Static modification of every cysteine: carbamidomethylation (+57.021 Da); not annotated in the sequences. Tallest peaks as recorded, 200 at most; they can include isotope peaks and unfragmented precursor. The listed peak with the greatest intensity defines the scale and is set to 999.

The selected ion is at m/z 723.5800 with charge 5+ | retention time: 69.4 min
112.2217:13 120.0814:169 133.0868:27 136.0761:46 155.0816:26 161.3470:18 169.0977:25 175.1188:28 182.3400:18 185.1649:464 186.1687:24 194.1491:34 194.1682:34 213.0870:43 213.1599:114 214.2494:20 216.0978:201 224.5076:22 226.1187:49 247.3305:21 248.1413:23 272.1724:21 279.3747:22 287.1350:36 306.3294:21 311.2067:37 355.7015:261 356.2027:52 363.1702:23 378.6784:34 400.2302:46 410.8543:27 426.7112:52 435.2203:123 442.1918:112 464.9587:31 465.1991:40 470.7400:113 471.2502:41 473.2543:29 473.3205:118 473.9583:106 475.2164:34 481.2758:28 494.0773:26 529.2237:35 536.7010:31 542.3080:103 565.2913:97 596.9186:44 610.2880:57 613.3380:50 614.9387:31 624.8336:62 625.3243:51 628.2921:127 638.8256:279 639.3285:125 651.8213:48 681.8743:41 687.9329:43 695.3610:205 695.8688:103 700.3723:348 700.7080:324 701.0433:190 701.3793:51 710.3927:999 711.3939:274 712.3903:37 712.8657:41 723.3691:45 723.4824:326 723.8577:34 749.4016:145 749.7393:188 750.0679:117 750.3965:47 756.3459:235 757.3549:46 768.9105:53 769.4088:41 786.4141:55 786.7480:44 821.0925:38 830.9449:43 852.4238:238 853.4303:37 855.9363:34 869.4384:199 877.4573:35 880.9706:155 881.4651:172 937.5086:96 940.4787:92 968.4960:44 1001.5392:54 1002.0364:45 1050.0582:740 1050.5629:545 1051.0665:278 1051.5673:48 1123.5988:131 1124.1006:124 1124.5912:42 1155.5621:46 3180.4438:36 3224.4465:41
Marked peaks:
- y1, 175.1188
- y3, 400.2302
- y5, 542.3080
- y6, 613.3380
- y7, 710.3927
- y7^2+, 355.7015
- y17^2+, 880.9706
- y18^2+, 937.5086
- y20^2+, 1001.5392
- y21^2+, 1050.0582
- y21^3+, 700.3723
- y22^2+, 1123.5988
- y22^3+, 749.4016
- b2, 213.1599
- b9, 968.4960
- a2, 185.1649
- int. PG, 155.0816
- int. PA, 169.0977
- int. SQ, 216.0978
- int. PQ, 226.1187
- int. PSQE, 442.1918
- int. PSQES, 529.2237
- int. PSQESV, 628.2921
- imm F, 120.0814
- a2 M+1, 186.1687
- y7^2+ M+1, 356.2027
- y21^3+ M+1, 700.7080
- y21^3+ M+2, 701.0433
- y21^3+ M+3, 701.3793
- y7 M+1, 711.3939
- y22^3+ M+1, 749.7393
- y22^3+ M+2, 750.0679
- y22^3+ M+3, 750.3965
- y17^2+ M+1, 881.4651
- y20^2+ M+1, 1002.0364
- y21^2+ M+1, 1050.5629
- y21^2+ M+2, 1051.0665
- y21^2+ M+3, 1051.5673
- y22^2+ M+1, 1124.1006
Possible peptides: {"VIPSQESVQLASQ(+0.98)FPGAITLTHSGGHFIPAAAPQR": "weak", "VIPSQESVQLASQFPGAITLTHSGGHFIPAAAPQR selected as M+1": "very weak", "VIPSQESVQ(+0.98)LASQFPGAITLTHSGGHFIPAAAPQR": "very weak", "VIPSQ(+0.98)ESVQLASQFPGAITLTHSGGHFIPAAAPQR": "very weak"}
Protein: Esterase OVCA2 (OVCA2, Q8WZ82) | Position in protein: 181-215

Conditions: The material is from Homo sapiens. Digestion was done with trypsin. Fragmented using HCD.